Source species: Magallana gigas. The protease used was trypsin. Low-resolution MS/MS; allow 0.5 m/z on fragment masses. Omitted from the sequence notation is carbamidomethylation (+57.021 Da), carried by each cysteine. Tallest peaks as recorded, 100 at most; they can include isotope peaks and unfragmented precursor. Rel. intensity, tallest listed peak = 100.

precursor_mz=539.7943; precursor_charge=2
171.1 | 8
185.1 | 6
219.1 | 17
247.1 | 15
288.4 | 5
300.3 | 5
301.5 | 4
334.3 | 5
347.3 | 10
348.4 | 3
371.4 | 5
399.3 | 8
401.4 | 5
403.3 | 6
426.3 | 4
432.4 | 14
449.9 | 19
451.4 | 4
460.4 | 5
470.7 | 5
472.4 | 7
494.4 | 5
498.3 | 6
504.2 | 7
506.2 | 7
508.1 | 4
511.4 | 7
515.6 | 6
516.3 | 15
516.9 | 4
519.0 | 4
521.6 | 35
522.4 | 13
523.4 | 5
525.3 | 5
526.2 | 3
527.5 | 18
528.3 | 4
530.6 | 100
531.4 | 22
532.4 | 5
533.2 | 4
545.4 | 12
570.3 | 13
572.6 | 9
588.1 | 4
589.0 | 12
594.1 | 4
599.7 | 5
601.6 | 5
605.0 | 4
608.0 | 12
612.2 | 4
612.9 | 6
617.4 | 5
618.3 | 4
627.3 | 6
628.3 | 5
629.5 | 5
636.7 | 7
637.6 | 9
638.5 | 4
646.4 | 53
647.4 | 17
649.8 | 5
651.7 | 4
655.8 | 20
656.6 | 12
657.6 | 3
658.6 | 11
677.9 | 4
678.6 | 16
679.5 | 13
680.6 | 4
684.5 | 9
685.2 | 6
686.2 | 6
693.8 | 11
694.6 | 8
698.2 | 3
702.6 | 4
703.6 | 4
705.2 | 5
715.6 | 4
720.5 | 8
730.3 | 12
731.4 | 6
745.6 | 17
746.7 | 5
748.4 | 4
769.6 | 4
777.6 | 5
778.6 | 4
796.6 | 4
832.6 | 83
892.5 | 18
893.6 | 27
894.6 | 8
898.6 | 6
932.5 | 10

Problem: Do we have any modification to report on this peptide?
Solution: No, there is none to report.

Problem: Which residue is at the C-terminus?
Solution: Lysine, written K.

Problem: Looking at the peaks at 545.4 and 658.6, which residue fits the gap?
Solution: The spacing comes out at 113.2. That corresponds to leucine or isoleucine (L/I), residue mass 113.1.

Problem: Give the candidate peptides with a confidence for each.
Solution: {"DMSSIITALK": "99%"}

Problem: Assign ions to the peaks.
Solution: 432.4 [y4+] | 545.4 [y5+] | 658.6 [y6+] | 745.6 [y7+] | 832.6 [y8+] | 247.1 [b2+] | 334.3 [b3+] | 748.4 [b7+] | 932.5 [b9+] | 403.3 [b4-H2O+] | 516.3 [b5-H2O+] | 219.1 [a2+] | 720.5 [a7+] | 530.6 [precursor-H2O++] | 746.7 [y7+ isotope]